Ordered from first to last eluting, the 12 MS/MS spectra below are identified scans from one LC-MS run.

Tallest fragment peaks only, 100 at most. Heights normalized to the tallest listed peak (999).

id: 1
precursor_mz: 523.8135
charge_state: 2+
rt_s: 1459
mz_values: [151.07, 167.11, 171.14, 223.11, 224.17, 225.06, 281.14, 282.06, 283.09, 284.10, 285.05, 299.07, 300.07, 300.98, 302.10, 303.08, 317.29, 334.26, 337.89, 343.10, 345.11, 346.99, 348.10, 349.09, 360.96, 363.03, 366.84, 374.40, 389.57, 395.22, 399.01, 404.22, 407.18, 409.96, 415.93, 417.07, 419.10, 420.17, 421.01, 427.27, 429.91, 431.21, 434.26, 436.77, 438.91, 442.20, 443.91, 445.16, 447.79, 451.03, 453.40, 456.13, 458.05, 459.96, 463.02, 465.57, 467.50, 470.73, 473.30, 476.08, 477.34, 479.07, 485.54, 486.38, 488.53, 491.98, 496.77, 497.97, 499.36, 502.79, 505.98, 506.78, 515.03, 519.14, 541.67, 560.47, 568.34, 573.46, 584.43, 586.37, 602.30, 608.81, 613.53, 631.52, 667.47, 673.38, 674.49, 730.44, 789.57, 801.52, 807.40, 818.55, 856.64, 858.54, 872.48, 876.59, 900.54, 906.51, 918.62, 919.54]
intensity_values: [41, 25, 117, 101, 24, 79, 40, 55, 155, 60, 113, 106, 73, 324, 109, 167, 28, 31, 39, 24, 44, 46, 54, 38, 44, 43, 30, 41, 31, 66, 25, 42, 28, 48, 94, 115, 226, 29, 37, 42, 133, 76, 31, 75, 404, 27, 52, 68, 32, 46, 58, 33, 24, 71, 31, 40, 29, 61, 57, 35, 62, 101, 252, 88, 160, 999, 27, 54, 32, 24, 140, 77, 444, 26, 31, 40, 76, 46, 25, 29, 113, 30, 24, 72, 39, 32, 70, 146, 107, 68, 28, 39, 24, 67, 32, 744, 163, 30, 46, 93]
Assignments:
y3 +AVK 317.29
y5 +KK 573.46
y6 +T 674.49
y7 +D 789.57
y8 +S 876.59
y8++ 438.91
y9++ +V 488.53
b2 +AV 171.14
b6 602.30
b7 +K 730.44
b8 +A 801.52
b9 +V 900.54
y8-H2O 858.54
y8-H2O++ 429.91
prec-H2O++ 515.03
Suggested sequence: AVSDTKKAVK
Confidence: confident
PTMs: none
Stretches of unproven order: none

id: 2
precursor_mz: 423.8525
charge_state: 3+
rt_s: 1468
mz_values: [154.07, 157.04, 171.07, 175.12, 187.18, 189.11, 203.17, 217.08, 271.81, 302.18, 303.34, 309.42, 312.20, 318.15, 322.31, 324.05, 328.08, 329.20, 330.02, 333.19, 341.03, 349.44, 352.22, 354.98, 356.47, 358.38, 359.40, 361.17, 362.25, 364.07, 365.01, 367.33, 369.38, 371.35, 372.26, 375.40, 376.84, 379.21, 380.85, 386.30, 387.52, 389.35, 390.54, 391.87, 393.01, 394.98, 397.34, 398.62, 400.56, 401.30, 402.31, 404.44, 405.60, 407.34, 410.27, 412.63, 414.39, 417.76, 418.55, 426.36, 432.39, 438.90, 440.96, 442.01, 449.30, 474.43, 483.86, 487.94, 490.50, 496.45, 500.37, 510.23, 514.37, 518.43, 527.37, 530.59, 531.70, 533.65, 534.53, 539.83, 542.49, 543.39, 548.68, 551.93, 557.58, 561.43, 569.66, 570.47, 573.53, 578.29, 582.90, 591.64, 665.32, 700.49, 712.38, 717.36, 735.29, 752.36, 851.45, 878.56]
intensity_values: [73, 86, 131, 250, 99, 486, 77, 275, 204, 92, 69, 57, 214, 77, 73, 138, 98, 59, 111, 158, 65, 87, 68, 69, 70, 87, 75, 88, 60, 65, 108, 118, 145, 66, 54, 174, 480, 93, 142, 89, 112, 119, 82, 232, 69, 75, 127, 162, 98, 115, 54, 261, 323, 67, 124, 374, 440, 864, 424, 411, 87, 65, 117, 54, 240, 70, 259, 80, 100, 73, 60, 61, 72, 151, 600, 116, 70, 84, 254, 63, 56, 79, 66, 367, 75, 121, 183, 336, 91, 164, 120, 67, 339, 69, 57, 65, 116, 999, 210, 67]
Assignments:
y1 +R 175.12
y2 +H 312.20
y3 +H 449.30
y4 +E 578.29
y5 +S 665.32
y5++ 333.19
y6 +S 752.36
y6++ 376.84
y7 +V 851.45
y7++ 426.36
y8++ +D 483.86
y9++ +S 527.37
b2 +SE 217.08
a2 189.11
Suggested sequence: SESDVSSEHHR
Confidence: confident
PTMs: none
Stretches of unproven order: S1-E2

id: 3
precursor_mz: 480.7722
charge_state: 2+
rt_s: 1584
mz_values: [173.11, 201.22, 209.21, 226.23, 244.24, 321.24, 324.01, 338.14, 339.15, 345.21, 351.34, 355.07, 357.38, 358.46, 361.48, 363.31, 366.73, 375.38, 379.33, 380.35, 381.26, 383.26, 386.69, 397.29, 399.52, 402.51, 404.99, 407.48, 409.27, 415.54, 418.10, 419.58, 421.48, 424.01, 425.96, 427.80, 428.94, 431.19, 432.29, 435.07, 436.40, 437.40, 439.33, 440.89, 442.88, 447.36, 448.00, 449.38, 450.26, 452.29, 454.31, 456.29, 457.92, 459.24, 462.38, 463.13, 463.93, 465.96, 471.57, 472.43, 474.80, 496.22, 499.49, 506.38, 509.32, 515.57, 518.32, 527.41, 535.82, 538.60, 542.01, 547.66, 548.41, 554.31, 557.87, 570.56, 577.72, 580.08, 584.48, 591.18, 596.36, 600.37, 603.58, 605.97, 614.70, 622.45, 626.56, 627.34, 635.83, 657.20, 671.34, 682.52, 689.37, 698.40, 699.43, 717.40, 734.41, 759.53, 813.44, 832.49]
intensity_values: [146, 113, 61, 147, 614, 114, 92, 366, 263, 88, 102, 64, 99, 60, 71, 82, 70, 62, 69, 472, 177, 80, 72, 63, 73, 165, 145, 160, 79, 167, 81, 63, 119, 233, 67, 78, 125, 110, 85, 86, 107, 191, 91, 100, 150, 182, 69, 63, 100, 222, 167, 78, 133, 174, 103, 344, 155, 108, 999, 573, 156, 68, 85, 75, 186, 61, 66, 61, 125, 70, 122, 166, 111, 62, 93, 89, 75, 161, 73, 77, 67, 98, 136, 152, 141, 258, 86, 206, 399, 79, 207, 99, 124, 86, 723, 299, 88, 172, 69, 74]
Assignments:
y2 +PK 244.24
y3 +H 381.26
y4 +K 509.32
y5 +L 622.45
y6 +H 759.53
y6++ 380.35
y7++ +N 437.40
b3 +SNH 339.15
b4 +L 452.29
b6 +KH 717.40
y2-H2O 226.23
b3-H2O 321.24
b6-H2O 699.43
prec-H2O++ 471.57
Suggested sequence: SNHLKHPK
Confidence: confident
PTMs: none
Stretches of unproven order: P7-K8

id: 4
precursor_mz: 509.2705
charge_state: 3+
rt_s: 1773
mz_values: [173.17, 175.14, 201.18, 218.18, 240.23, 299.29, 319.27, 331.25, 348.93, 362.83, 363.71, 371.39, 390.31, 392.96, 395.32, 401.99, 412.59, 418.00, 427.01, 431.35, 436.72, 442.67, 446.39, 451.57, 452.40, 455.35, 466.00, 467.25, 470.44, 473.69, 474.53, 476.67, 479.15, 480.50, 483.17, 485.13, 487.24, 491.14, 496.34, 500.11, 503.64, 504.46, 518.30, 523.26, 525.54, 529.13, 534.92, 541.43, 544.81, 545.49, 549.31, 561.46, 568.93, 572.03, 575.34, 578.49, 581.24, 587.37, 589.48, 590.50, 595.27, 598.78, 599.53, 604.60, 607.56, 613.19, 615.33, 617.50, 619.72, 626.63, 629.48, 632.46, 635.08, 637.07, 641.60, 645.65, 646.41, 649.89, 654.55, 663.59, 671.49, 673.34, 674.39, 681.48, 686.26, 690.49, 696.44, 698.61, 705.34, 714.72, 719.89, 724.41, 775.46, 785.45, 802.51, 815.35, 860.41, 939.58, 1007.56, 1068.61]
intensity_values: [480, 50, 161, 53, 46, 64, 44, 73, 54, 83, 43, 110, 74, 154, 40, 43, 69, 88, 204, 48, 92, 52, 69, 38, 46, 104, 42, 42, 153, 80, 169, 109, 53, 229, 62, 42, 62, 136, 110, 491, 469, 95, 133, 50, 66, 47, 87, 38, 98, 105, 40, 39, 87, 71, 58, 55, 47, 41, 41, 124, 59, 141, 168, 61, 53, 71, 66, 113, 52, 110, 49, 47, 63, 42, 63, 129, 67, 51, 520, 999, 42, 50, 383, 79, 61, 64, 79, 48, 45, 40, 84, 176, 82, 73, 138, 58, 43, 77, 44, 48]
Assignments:
y2 +AK 218.18
y3 +T 319.27
y4 +A 390.31
y5 +Q 518.30
y6 +V 617.50
y7 +G 674.39
y8 +Q 802.51
y9 +H 939.58
y9++ 470.44
y10 +E 1068.61
y10++ 534.92
y11++ +K 598.78
y12++ +E 663.59
y13++ +L 719.89
y13+++ 480.50
b2 +SL 201.18
b5 +EKE 587.37
b6 +H 724.41
b6++ 362.83
b7++ +Q 427.01
b8++ +G 455.35
b10++ +VQ 568.93
y8-H2O++ 392.96
b7-H2O++ 418.00
a2 173.17
y12-H2O++ or b12++ 654.55
prec-H2O+++ 503.64
Suggested sequence: SLEKEHQGVQATAK
Confidence: confident
PTMs: none
Stretches of unproven order: A13-K14

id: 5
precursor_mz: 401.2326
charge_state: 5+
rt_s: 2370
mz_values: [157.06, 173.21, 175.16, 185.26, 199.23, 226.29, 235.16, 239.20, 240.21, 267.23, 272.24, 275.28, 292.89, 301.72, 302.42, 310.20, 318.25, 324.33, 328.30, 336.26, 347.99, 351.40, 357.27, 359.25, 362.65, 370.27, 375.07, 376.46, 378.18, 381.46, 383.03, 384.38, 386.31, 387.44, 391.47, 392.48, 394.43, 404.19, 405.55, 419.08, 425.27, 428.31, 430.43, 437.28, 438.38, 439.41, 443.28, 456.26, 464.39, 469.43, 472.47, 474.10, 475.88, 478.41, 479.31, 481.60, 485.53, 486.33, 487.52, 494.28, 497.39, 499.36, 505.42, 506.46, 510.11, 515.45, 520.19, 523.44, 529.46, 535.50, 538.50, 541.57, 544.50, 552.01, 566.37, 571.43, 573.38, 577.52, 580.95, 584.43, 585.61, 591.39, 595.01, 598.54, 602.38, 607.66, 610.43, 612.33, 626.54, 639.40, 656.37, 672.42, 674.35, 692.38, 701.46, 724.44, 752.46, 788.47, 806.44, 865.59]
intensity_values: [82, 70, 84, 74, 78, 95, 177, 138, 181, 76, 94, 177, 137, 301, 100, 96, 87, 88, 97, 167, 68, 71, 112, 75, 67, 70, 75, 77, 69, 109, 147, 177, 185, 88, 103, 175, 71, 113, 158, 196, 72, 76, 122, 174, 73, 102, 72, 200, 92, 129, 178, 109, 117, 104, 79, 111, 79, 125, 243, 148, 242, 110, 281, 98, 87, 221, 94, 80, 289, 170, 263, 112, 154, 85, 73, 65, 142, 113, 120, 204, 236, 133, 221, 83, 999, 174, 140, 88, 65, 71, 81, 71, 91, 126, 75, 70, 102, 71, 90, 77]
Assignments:
y2 +KK 275.28
y4 +TE 505.42
y5 +P 602.38
y5++ 301.72
y6 +V 701.46
y6++ 351.40
y11++ 607.66
b2 +TP 199.23
b3 +H 336.26
b4 +T 437.28
b6 +PG 591.39
b7 +T 692.38
b11++ 538.50
b12++ +I 595.01
y5-H2O 584.43
b3-H2O 318.25
b6-H2O 573.38
b7-H2O 674.35
y4 iso1 506.46
Suggested sequence: TPHTPGTPKSAILVPTEKK
Confidence: confident
PTMs: none
Stretches of unproven order: T1-P2, P5-G6, K9-A11, T16-E17

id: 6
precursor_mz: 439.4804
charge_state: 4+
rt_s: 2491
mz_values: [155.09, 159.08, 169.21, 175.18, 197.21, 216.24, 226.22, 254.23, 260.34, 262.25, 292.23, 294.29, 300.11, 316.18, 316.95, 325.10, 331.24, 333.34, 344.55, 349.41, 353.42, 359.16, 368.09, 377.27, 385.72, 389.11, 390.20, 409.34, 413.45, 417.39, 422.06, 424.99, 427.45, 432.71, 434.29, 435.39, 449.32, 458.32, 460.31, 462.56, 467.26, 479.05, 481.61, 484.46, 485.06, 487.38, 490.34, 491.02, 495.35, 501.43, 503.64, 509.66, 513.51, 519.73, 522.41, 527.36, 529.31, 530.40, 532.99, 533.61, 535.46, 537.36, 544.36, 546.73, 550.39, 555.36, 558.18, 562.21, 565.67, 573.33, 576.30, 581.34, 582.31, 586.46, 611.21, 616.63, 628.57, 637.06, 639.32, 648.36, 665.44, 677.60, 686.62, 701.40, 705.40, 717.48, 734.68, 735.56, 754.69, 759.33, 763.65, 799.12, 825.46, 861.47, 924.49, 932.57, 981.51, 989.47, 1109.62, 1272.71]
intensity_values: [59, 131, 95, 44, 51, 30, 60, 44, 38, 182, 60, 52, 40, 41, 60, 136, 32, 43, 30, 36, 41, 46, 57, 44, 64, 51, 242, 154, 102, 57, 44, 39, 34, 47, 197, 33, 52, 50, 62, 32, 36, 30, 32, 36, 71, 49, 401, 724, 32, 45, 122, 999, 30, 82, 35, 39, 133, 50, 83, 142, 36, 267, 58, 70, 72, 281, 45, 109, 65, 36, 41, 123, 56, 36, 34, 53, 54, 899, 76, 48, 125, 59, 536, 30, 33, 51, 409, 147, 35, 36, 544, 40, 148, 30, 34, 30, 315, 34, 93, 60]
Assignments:
y1 +R 175.18
y2 +S 262.25
y3 +F 409.34
y4 +Q 537.36
y5 +K 665.44
y6 +C(+57.02) 825.46
y6++ 413.45
y7 +V 924.49
y8 +G 981.51
y9 +K 1109.62
y9++ 555.36
y10 +Y 1272.71
y10++ 637.06
y11++ +V 686.62
y12++ +P 734.68
y12+++ 490.34
y13++ +G 763.65
y13+++ 509.66
y14++ +A 799.12
y14+++ 532.99
y15+++ +S 562.21
b2 +AS 159.08
y5-NH3 648.36
y13-H2O+++ or y13-NH3+++ 503.64
Suggested sequence: ASAGPVYKGVC(+57.02)KQFSR
Confidence: confident
PTMs: carbamidomethylation on C11
Stretches of unproven order: none

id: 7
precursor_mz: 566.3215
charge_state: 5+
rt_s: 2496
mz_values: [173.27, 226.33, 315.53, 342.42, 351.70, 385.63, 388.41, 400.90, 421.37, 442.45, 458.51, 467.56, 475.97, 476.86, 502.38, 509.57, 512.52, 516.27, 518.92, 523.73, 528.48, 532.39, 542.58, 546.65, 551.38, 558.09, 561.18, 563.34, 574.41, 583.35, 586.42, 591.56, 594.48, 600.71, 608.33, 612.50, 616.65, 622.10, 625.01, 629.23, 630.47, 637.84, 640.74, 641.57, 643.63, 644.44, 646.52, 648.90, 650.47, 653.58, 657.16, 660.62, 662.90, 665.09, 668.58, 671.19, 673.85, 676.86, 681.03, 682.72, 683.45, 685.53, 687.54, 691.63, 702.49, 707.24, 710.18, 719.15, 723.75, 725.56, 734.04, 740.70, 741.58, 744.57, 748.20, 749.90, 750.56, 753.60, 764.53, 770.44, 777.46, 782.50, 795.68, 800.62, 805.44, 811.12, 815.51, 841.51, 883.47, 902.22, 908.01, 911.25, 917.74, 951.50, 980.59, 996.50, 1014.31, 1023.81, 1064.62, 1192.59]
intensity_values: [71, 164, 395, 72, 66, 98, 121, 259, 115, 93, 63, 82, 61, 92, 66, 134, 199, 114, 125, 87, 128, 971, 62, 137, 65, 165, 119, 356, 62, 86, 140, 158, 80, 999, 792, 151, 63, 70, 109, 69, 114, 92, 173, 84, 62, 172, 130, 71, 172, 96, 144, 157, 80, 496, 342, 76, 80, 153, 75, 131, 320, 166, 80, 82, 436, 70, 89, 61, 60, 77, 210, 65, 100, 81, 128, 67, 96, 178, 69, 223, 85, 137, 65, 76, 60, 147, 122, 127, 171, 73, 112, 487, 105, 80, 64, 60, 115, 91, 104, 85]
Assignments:
y3 +NVR 388.41
y4 +K 516.27
y5 +L 629.23
y5++ 315.53
y6 +D 744.57
y7 +P 841.51
y7++ 421.37
y15+++ 546.65
y17++ +PS 911.25
y19++ +PK 1023.81
b2 +TA 173.27
b6 586.42
b7 +P 683.45
b7++ 342.42
b8 +V 782.50
b8-H2O 764.53
Suggested sequence: TAPKTSPVPKPSRPPTSVSAPDLKNVR
Confidence: confident
PTMs: none
Stretches of unproven order: T1-A2, P3-S6, P9-K10, P11-S12, R13-A20, N25-R27

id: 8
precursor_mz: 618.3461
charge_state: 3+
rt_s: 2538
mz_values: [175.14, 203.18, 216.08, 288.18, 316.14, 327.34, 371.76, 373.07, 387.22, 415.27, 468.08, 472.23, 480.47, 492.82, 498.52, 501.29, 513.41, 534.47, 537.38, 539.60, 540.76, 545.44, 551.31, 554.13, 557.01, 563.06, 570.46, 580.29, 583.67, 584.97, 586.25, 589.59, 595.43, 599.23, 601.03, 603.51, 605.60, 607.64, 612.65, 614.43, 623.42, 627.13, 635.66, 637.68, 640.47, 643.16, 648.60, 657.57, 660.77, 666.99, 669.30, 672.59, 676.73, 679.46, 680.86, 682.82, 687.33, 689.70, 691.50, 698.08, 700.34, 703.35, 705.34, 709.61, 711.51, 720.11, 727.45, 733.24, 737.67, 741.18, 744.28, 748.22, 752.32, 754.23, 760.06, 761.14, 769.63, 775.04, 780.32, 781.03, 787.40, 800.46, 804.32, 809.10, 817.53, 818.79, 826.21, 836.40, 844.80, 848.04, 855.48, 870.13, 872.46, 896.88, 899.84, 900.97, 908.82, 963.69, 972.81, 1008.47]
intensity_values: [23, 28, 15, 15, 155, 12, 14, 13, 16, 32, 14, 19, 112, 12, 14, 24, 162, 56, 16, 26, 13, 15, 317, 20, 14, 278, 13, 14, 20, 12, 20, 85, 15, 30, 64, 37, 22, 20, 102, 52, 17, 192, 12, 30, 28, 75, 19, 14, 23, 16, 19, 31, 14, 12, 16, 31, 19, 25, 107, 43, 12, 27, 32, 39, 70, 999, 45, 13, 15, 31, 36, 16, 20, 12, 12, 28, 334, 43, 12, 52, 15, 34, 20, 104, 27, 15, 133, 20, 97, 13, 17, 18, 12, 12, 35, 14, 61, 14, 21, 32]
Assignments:
y5 640.47
y9++ 534.47
y10++ +G 563.06
y11++ +K 627.13
y12++ +E 691.50
y13++ +G 720.11
y13+++ 480.47
y14++ +V 769.63
y14+++ 513.41
y15++ +L 826.21
y15+++ 551.31
y16+++ +D 589.59
b2 +SD 203.18
b3 +L 316.14
b4 +V 415.27
b14++ 705.34
prec-H2O+++ 612.65
Suggested sequence: SDLVGEKGPTQTPVRLR
Confidence: confident
PTMs: none
Stretches of unproven order: P9-T12, P13-V14, R15-R17

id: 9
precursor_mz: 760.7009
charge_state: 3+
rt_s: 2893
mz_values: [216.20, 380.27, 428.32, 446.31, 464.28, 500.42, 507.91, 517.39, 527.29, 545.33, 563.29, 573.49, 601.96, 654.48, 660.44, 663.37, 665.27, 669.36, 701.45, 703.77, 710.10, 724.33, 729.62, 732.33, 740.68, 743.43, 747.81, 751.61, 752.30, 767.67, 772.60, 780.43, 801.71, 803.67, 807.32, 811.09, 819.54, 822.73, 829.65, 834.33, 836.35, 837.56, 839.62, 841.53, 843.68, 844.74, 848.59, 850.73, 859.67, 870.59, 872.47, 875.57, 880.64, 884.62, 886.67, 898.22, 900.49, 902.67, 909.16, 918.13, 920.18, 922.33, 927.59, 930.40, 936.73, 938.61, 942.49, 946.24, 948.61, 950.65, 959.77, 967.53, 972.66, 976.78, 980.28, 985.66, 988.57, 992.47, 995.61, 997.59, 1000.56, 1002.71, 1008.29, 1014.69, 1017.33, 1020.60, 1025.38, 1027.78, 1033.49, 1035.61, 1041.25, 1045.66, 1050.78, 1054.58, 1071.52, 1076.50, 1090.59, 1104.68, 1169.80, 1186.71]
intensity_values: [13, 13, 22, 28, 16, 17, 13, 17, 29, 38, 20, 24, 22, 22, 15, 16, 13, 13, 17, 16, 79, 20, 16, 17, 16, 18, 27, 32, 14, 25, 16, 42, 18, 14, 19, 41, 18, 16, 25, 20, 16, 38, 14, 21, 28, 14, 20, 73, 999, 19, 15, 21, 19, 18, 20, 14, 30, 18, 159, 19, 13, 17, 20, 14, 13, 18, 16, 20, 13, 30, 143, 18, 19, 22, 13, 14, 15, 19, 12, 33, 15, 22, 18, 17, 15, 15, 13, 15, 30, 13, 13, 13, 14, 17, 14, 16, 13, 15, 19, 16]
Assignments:
y11++ 601.96
y13++ +SE 710.10
y14++ +D 767.67
y15++ +S 811.09
y16++ +P 859.67
y17++ +V 909.16
y18++ +T 959.77
y9-NH3 997.59
y18-H2O++ 950.65
b5-H2O 446.31
b6-H2O 545.33
b17-H2O++ 848.59
Suggested sequence: AGSFTVPSDSESTPPRPTFSGR
Confidence: confident
PTMs: none
Stretches of unproven order: A1-F4, S10-E11, S12-R22

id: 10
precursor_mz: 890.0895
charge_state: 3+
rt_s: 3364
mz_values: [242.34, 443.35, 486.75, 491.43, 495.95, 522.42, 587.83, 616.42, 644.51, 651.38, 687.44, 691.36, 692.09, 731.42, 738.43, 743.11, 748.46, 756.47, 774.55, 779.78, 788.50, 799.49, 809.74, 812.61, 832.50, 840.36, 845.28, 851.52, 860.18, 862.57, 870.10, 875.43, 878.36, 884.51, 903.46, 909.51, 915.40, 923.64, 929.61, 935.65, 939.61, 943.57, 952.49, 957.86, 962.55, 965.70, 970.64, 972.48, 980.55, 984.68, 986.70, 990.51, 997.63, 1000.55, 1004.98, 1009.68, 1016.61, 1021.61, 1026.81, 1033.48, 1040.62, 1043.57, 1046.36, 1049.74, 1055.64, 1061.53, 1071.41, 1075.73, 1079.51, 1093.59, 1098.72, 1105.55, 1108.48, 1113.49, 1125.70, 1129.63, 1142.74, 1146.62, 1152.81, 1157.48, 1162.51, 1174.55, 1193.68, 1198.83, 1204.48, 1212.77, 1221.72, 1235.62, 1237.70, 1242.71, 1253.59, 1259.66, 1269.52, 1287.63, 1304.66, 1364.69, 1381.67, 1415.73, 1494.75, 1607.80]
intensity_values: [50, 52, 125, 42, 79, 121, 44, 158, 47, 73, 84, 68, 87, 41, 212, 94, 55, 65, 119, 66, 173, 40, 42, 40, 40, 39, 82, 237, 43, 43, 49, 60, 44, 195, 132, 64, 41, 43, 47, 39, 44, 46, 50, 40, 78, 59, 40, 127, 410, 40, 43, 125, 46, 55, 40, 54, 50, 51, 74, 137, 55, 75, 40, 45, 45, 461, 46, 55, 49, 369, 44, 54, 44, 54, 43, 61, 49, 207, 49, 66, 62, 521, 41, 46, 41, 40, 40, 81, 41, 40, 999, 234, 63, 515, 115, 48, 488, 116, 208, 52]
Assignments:
y5 651.38
y6 +S 738.43
y7 +L 851.52
y8 +E 980.55
y9 +I 1093.59
y10 +C(+57.02) 1253.59
y11 +K 1381.67
y11++ 691.36
y12 +L 1494.75
y13 +L 1607.80
b6 616.42
b7 +A 687.44
b8 +S 774.55
b9 +E 903.46
b10 +S 990.51
b11 +A 1061.53
b12 +L 1174.55
b12++ 587.83
b13 +L 1287.63
b14 +K 1415.73
b15++ +C(+57.02) 788.50
b16++ +I 845.28
b17++ +E 909.51
b19++ +LS 1009.68
y10-H2O 1235.62
y11-NH3 1364.69
b8-H2O 756.47
b10-H2O 972.48
b10-H2O++ 486.75
b11-H2O 1043.57
b11-H2O++ 522.42
a11 1033.48
a12 1146.62
a13 1259.66
prec-H2O+++ 884.51
Suggested sequence: RDTAGDASESALLKC(+57.02)IELSC(+57.02)GC(+57.02)VR
Confidence: confident
PTMs: carbamidomethylation on C15, carbamidomethylation on C20 and carbamidomethylation on C22
Stretches of unproven order: R1-D6, C20-R24

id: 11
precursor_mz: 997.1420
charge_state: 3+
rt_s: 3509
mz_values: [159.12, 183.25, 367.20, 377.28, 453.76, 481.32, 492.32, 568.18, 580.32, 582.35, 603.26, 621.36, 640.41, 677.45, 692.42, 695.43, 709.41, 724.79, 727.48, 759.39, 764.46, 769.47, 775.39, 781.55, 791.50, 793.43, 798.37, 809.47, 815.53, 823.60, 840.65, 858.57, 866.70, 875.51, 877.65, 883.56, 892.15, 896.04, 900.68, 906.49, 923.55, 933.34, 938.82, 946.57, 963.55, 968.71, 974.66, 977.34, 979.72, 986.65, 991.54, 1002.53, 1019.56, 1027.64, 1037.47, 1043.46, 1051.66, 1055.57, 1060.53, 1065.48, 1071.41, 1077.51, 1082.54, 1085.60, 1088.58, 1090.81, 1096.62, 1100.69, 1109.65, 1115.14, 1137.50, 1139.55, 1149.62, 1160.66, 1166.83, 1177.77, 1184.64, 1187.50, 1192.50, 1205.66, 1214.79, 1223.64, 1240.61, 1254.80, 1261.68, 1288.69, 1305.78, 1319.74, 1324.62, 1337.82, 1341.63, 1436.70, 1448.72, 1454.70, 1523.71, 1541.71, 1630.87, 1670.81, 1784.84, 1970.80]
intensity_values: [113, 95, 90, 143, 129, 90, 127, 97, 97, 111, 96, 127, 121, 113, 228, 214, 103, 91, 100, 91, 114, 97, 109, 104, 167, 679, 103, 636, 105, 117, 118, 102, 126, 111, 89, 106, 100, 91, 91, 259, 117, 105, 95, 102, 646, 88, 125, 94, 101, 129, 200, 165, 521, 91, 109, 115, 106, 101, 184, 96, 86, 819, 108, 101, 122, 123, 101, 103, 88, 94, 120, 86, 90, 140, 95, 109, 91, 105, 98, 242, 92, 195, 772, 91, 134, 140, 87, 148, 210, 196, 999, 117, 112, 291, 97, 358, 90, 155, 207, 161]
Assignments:
y3 +MAR 377.28
y4 +D 492.32
y5 +E 621.36
y6 +A 692.42
y7 +T 793.43
y9 +GI 963.55
y10 +N 1077.51
y11 +Y 1240.61
y12 +T 1341.63
y13 +L 1454.70
y14 +S 1541.71
y15 +E 1670.81
y16 +N 1784.84
y17 +W 1970.80
b3 +TQH 367.20
b4 +N 481.32
b5 +T 582.35
b6 +L 695.43
b7 +N 809.47
b9 +PI 1019.56
b10 +W 1205.66
b11 +N 1319.74
b12 +E 1448.72
b15++ +SLT 875.51
b20++ 1149.62
y7-H2O 775.39
y10-NH3 1060.53
y12-NH3 1324.62
y14-H2O 1523.71
b6-H2O 677.45
b7-H2O 791.50
b9-NH3 1002.53
b13-H2O++ 759.39
b14-H2O 1630.87
b15-H2O++ 866.70
b8++ or y8++ 453.76
y5-H2O or b10++ 603.26
y8 or b8 906.49
W immonium 159.12
Suggested sequence: TQHNTLNPIWNESLTYNGITAEDMAR
Confidence: confident
PTMs: none
Stretches of unproven order: T1-H3, P8-I9, G18-I19, M24-R26

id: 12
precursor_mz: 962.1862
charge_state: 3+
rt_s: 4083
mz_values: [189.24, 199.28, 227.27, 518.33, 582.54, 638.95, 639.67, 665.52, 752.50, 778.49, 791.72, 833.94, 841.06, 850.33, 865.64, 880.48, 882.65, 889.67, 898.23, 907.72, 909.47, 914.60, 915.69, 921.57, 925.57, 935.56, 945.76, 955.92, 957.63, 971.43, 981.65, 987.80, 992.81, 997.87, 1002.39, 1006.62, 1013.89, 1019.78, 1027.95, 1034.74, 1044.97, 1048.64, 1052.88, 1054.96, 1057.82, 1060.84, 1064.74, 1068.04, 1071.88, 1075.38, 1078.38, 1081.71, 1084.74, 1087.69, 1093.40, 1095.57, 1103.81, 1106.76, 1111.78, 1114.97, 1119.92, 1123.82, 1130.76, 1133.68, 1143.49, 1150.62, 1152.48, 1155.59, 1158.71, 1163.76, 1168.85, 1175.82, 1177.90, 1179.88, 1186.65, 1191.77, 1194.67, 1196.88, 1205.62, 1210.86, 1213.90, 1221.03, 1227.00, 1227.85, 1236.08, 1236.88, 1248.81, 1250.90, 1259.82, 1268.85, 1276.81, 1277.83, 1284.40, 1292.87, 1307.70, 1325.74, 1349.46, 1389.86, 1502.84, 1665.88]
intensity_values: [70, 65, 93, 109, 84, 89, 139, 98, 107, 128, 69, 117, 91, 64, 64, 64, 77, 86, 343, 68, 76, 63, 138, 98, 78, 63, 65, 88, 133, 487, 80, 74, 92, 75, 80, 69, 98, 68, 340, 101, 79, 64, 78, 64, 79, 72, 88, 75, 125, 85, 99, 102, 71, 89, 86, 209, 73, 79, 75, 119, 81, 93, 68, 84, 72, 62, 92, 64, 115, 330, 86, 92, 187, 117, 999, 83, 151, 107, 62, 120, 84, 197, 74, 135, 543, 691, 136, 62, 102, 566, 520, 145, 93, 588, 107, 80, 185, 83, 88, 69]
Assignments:
y2 +LG 189.24
b9 921.57
b10 +L 1034.74
b11 +E 1163.76
b11++ 582.54
b12 +I 1276.81
b12++ 638.95
b14 +PE 1502.84
b15 +Y 1665.88
b15++ 833.94
b17++ +QF 971.43
b18++ +I 1027.95
b22++ 1236.08
a10 1006.62
a12 1248.81
b12 iso1 1277.83
Suggested sequence: IRKGPAPSNLEIPEYQFISDDVILLG
Confidence: probable
PTMs: none
Stretches of unproven order: I1-N9, P13-E14, Q16-F17, S19-V22, L25-G26

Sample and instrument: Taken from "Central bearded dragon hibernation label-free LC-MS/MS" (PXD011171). The specimen is from Pogona vitticeps. The study profiles transcriptome and proteome changes across the hibernation season in a reptile, the central bearded dragon. Brain, heart and skeletal muscle were taken from three male animals per time point; proteomics compared late hibernation with 2 months post-arousal using label-free quantification. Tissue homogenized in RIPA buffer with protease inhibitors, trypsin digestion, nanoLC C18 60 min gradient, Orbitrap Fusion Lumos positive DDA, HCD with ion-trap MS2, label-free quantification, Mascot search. Enzymatic digestion was performed using trypsin. The mass spectrometer used for acquisition was Orbitrap Fusion Lumos. Low-resolution MS/MS; allow 0.5 m/z on fragment masses.